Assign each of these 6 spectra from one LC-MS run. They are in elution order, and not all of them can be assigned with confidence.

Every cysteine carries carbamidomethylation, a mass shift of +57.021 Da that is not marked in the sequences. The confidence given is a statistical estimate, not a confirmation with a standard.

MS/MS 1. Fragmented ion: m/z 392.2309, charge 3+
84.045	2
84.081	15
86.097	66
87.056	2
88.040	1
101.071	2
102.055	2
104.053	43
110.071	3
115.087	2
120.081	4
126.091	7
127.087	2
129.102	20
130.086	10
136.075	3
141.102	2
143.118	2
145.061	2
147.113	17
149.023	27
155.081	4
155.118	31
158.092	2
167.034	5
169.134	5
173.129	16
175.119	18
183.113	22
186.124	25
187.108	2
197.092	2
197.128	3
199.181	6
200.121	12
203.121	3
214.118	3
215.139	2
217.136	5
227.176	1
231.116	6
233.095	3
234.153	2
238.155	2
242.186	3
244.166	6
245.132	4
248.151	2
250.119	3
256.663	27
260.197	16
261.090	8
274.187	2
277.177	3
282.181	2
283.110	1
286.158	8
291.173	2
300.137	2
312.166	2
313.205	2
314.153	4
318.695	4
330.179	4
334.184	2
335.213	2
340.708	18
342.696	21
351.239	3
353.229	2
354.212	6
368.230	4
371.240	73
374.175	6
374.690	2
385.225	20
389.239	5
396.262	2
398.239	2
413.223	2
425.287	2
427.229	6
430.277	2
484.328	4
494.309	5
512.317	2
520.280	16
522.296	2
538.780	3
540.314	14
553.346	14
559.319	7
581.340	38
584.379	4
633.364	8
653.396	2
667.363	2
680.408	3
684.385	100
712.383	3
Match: SGKGPILMELK picked at isotope +2 [98%]
Chemical formula: C52H93N13O15S; Source protein: Pyruvate dehydrogenase E1 component subunit alpha (NEMVEDRAFT_v1g233533, A7SRY1); Neutral mass: 1173.671 Da (M+2 peak)
Explained peaks:
| m/z | ion |
|---|---|
| 84.045 | Imm-E-H2O |
| 84.081 | Imm-K-NH3 |
| 86.097 | Imm-L/I |
| 102.055 | Imm-E |
| 104.053 | Imm-M |
| 129.102 | y1-H2O |
| 130.086 | y1-NH3 |
| 145.061 | b2 |
| 147.113 | y1 |
| 214.118 | b5++ |
| 242.186 | y2-H2O |
| 260.197 | y2 |
| 312.166 | b4-H2O |
| 330.179 | b4 |
| 374.175 | int LME |
| 389.239 | y3 |
| 396.262 | int KGPI |
| 427.229 | b5 |
| 512.317 | a6 |
| 520.280 | y4 |
| 540.314 | b6 |
| 633.364 | y5 |
| 653.396 | b7 |

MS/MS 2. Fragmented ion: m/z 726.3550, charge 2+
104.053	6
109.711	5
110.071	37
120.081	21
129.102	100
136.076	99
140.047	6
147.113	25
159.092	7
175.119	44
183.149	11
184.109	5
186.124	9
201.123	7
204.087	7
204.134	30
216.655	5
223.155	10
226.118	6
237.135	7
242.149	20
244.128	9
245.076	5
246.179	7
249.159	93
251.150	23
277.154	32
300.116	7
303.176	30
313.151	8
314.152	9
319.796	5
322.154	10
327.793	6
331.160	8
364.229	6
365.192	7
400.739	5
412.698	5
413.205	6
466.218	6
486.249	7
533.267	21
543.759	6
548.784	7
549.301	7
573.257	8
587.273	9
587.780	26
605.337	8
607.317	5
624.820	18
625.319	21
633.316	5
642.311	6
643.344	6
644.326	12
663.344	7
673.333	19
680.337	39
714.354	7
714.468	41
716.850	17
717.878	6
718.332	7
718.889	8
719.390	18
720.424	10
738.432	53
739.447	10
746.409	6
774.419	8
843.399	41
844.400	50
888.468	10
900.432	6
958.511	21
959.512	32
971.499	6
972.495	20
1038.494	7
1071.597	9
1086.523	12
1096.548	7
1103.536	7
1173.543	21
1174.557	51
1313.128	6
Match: YLSDKYFTEQR picked at isotope +2 [99%]
Chemical formula: C66H96N16O21; Source protein: Angiotensin-converting enzyme (NEMVEDRAFT_v1g240958, A7RVF2); Neutral mass: 1450.695 Da (M+2 peak)
Explained peaks:
| m/z | ion |
|---|---|
| 120.081 | Imm-F |
| 136.076 | Imm-Y |
| 175.119 | y1 |
| 249.159 | a2 |
| 277.154 | b2 |
| 303.176 | y2 |
| 313.151 | int SDK-H2O |
| 331.160 | int SDK |
| 486.249 | y7++ |
| 533.267 | y4 |
| 543.759 | y8++ |
| 587.273 | y9++ |
| 587.780 | y9++ 13C |
| 607.317 | b5 |
| 680.337 | y5 |
| 716.850 | p-NH3++ |
| 843.399 | y6 |
| 844.400 | y6 13C |
| 971.499 | y7 |
| 972.495 | y7 13C |
| 1086.523 | y8 |
| 1173.543 | y9 |
| 1174.557 | y9 13C |

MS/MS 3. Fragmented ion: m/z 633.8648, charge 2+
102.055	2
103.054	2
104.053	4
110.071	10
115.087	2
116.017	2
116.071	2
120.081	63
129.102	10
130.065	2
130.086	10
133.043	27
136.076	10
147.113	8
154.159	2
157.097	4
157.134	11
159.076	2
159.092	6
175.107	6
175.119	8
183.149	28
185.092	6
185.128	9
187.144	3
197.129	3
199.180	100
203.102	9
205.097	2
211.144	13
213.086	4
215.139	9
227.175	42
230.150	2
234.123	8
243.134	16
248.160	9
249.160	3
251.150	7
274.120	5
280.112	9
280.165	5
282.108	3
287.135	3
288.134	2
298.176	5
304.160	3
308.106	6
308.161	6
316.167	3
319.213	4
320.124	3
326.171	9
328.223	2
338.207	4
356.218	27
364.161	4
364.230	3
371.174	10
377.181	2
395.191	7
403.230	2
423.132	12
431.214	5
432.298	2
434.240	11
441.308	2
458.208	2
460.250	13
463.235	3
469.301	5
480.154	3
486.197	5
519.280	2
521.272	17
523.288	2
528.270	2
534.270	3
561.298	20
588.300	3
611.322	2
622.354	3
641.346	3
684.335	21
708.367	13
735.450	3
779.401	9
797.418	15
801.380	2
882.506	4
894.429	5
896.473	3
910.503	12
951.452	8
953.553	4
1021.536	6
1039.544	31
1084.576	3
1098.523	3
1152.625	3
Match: IIELLYSWTK picked at isotope +1 [99%]
Chemical formula: C62H96N12O16; Source protein: ADP-ribosylation factor-binding protein GGA1 (NEMVEDRAFT_v1g240781, A7RUG6); Neutral mass: 1265.715 Da (M+1 peak)
Explained peaks:
| m/z | ion |
|---|---|
| 102.055 | Imm-E |
| 129.102 | y1-H2O |
| 130.086 | y1-NH3 |
| 136.076 | Imm-Y |
| 147.113 | y1 |
| 159.092 | Imm-W |
| 199.180 | a2 |
| 215.139 | int IE-CO |
| 227.175 | b2 |
| 230.150 | y2-H2O |
| 243.134 | int IE |
| 248.160 | y2 |
| 274.120 | int SW |
| 288.134 | int WT |
| 328.223 | a3 |
| 338.207 | b3-H2O |
| 356.218 | b3 |
| 434.240 | y3 |
| 441.308 | a4 |
| 469.301 | b4 |
| 519.280 | int ELLY |
| 521.272 | y4 |
| 684.335 | y5 |
| 779.401 | y6-H2O |
| 797.418 | y6 |
| 910.503 | y7 |
| 1021.536 | y8-H2O |
| 1039.544 | y8 |
| 1152.625 | y9 |

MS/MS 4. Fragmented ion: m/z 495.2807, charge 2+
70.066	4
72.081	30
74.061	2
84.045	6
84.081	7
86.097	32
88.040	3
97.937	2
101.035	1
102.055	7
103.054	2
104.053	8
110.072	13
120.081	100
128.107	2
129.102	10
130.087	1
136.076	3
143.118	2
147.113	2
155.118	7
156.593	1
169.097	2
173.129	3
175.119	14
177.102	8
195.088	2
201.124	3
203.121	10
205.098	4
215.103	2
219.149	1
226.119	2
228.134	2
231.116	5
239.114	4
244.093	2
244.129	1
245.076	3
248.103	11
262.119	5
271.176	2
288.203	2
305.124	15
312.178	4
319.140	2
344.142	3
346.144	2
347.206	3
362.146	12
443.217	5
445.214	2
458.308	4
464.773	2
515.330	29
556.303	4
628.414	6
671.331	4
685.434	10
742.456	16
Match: (carb)-GFGGIGGILR [90%]
Chemical formula: C44H72N14O12; Source protein: Eukaryotic peptide chain release factor subunit 1 (NEMVEDRAFT_v1g185421, A7S428); Neutral mass: 988.547 Da
Explained peaks:
| m/z | ion |
|---|---|
| 86.097 | Imm-L/I |
| 101.035 | b1 |
| 120.081 | Imm-F |
| 175.119 | y1 |
| 177.102 | int FG-CO |
| 205.098 | int FG |
| 228.134 | int GGI |
| 248.103 | b2 |
| 262.119 | int FGG |
| 271.176 | y2-NH3 |
| 288.203 | y2 |
| 305.124 | b3 |
| 362.146 | b4 |
| 458.308 | y4 |
| 515.330 | y5 |
| 628.414 | y6 |
| 685.434 | y7 |
| 742.456 | y8 |

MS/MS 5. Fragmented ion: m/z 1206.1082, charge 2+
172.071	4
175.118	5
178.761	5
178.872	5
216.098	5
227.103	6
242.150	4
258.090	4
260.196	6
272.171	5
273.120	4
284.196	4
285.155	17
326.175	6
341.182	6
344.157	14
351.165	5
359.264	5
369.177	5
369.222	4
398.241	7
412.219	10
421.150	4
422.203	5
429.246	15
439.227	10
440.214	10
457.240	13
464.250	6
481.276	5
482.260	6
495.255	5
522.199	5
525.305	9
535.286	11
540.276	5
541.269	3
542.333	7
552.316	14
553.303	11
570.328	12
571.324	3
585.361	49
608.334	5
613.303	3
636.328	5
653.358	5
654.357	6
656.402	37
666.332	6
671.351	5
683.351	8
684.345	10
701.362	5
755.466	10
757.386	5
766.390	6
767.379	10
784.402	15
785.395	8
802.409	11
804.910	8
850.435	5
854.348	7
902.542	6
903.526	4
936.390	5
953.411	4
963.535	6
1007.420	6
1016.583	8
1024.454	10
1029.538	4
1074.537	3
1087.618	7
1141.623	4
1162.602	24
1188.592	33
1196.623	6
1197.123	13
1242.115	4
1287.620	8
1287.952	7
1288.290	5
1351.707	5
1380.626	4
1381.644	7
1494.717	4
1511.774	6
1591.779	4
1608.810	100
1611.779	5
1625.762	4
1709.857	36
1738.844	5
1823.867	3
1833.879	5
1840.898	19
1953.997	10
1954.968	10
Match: ATNGLLMTPCYTANFVAPEVLK picked at isotope +1 [99%]
Chemical formula: C108H172N26O32S2; Source protein: non-specific serine/threonine protein kinase (NEMVEDRAFT_v1g135493, A7SWM6); Neutral mass: 2410.202 Da (M+1 peak)
Explained peaks:
| m/z | ion |
|---|---|
| 172.071 | int NG |
| 216.098 | int TN |
| 227.103 | int PE |
| 258.090 | int PC |
| 260.196 | y2 |
| 273.120 | int TNG |
| 284.196 | int GLL |
| 285.155 | int NGL |
| 344.157 | b4 |
| 359.264 | y3 |
| 398.241 | int NGLL |
| 429.246 | a5 |
| 439.227 | b5-H2O |
| 440.214 | b5-NH3 |
| 457.240 | b5 |
| 522.199 | int TPCY |
| 542.333 | a6 |
| 552.316 | b6-H2O |
| 553.303 | b6-NH3 |
| 570.328 | b6 |
| 585.361 | y5 |
| 656.402 | y6 |
| 683.351 | b7-H2O |
| 684.345 | b7-NH3 |
| 701.362 | b7 |
| 755.466 | y7 |
| 784.402 | b8-H2O |
| 785.395 | b8-NH3 |
| 802.409 | b8 |
| 804.910 | y14++ |
| 902.542 | y8 |
| 1016.583 | y9 |
| 1087.618 | y10 |
| 1196.623 | p-H2O++ |
| 1197.123 | p-H2O++ 13C |
| 1351.707 | y12 |
| 1494.717 | y13-NH3 |
| 1511.774 | y13 |
| 1591.779 | y14-NH3 |
| 1608.810 | y14 |
| 1709.857 | y15 |
| 1823.867 | y16-NH3 |
| 1840.898 | y16 |
| 1953.997 | y17 |

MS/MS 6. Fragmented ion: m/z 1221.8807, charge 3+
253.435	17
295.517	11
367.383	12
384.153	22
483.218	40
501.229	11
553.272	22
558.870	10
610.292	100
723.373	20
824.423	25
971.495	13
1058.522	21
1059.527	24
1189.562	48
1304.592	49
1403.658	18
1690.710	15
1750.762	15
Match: DAQSVISTFESLCCSVQNTMVDMSFTLGGSSFR picked at isotope +2 [60%] / DAQSVISTFESLCCSVQN(deam)TMVDMSFTLGGSSFR picked at isotope +1 [30%]
Source protein: Uncharacterized protein (NEMVEDRAFT_v1g243369, A7S7F4); Neutral mass: 3662.620 Da (M+2 peak)
Explained peaks for the first candidate:
| m/z | ion |
|---|---|
| 384.153 | b4-H2O |
| 483.218 | b5-H2O |
| 501.229 | b5 |
| 553.272 | y5 |
| 610.292 | y6 |
| 723.373 | y7 |
| 824.423 | y8 |
| 971.495 | y9 |
| 1058.522 | y10 |
| 1059.527 | y10 13C |
| 1189.562 | y11 |
| 1304.592 | y12 |
| 1403.658 | y13 |

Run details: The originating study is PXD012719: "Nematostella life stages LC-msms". Biological source: Nematostella vectensis. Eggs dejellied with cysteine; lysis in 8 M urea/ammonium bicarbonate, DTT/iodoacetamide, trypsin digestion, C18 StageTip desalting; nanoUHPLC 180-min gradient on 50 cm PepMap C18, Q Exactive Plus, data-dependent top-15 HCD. Proteolysis: trypsin. The experiment used HCD for fragmentation.